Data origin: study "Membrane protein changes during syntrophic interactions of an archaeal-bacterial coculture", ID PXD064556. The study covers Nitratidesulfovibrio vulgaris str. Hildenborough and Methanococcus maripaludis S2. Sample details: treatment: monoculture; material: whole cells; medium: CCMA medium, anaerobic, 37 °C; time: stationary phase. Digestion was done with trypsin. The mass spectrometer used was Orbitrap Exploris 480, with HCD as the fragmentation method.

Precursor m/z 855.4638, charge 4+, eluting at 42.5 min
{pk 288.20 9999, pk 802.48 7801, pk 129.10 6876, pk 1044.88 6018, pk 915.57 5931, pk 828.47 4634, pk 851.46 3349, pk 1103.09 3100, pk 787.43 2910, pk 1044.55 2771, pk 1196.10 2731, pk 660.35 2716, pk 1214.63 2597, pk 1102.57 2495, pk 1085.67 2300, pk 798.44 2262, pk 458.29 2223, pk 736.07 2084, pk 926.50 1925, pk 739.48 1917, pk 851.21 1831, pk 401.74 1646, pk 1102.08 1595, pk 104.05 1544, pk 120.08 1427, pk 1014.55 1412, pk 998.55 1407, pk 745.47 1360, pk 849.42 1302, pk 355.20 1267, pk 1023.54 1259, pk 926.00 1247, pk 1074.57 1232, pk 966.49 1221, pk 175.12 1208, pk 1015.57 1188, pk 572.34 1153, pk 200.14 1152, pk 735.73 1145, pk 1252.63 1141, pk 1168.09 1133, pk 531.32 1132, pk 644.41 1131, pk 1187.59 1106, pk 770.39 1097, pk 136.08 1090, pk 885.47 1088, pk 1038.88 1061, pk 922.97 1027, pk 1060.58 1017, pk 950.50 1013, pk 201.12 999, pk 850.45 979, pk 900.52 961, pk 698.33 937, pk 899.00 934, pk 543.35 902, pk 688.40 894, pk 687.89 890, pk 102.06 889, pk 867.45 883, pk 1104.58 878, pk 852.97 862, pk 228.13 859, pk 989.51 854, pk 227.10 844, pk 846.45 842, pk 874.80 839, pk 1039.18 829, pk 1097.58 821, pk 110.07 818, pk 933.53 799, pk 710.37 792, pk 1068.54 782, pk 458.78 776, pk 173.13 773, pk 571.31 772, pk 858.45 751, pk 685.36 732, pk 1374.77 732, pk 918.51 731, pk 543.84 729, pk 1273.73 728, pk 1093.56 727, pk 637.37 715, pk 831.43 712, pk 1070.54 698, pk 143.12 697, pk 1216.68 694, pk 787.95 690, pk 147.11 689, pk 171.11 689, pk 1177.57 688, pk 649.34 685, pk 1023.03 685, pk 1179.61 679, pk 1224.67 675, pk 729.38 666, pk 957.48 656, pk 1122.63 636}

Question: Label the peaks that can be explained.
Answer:
mz,ion
102.06,Imm-E
104.05,Imm-M
120.08,Imm-F
143.12,int GI-CO
171.11,int GI
173.13,int IS-CO
175.12,y1
200.14,b2
201.12,int IS
227.10,int EP
228.13,int LN
288.20,y2
355.20,int PEK
401.74,y7²⁺
458.29,y8²⁺
531.32,y4
543.35,y10²⁺
571.31,b5
637.37,y12²⁺
644.41,y5
685.36,b6
687.89,y13²⁺
688.40,y13²⁺ iso1
735.73,y20³⁺
745.47,y6
787.95,y15²⁺
798.44,b7
802.48,y7
851.21,parent-NH3⁴⁺
851.46,parent-NH3⁴⁺ iso1
858.45,b15²⁺
867.45,b8-H2O
885.47,b8
915.57,y8
922.97,b16²⁺
926.00,y17²⁺
926.50,y17²⁺ iso1
957.48,b17-H2O²⁺
966.49,b17²⁺
998.55,b9
1023.03,b18²⁺
1044.55,b29³⁺
1044.88,b29³⁺ iso1
1068.54,b10-NH3
1085.67,y10
1093.56,b20-NH3²⁺
1097.58,y30³⁺
1102.08,b20²⁺
1103.09,y20²⁺
1187.59,b22-NH3²⁺
1196.10,b22²⁺
1214.63,b11
1252.63,b23²⁺
1273.73,y12
1374.77,y13

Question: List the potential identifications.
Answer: KAEELNISLSEPEKFESITGMGIIGTLKDLR
ID confidence: high

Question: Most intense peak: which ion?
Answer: m/z: 288.20 | Ion: y2 | Description: the last 2 residues (LR), charge 1+

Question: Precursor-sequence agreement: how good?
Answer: Against the calculated m/z of 855.4589, the error is +5.7 ppm.

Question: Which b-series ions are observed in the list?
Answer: b2, b5, b6, b7, b8, b9, b11, b15, b16, b17, b18, b20, b22, b23 and b29.

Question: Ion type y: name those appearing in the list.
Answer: y1, y2, y4, y5, y6, y7, y8, y10, y12, y13, y15, y17, y20 and y30.